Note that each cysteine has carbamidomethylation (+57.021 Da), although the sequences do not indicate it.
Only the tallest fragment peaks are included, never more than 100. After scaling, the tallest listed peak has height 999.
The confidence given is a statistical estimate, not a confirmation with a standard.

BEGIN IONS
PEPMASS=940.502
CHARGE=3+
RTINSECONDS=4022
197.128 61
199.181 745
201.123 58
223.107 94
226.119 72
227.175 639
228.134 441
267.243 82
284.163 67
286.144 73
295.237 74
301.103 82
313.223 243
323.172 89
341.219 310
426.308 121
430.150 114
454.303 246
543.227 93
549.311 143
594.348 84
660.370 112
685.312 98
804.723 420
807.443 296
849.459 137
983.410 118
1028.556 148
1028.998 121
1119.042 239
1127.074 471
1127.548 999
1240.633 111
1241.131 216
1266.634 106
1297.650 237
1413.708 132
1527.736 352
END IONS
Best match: LLLGGLPVSGTFHNFSGCISNVFVQR, probability 90%
PTMs: only the fixed ones | Molecular formula: C128H199N35O35S | Intensity explained: 66% | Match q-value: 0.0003 | Observed mass: 2818.484 Da
Fragment assignments: 549.31 = y4, 849.46 = y7, 1266.63 = y11, 1413.71 = y12, 1527.74 = y13, 1029.00 = y18^2, 1240.63 = y23^2, 227.18 = b2, 454.30 = b5, 1127.07 = b22-H2O^2, 1127.55 = b22-NH3^2, 199.18 = a2, 426.31 = a5, 197.13 = int(PV), 201.12 = int(IS), 228.13 = int(VQ), 284.16 = int(PVS), 341.22 = int(LLGG), 1241.13 = y23^2 iso1

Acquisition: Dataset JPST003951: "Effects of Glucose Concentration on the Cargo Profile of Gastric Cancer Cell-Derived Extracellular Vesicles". The sample was obtained from Mus musculus. The sample: strain: GAN-KP gastric cancer cells; material: extracellular vesicles from conditioned medium. Peptides were produced with trypsin as the protease. Which instrument? Q Exactive.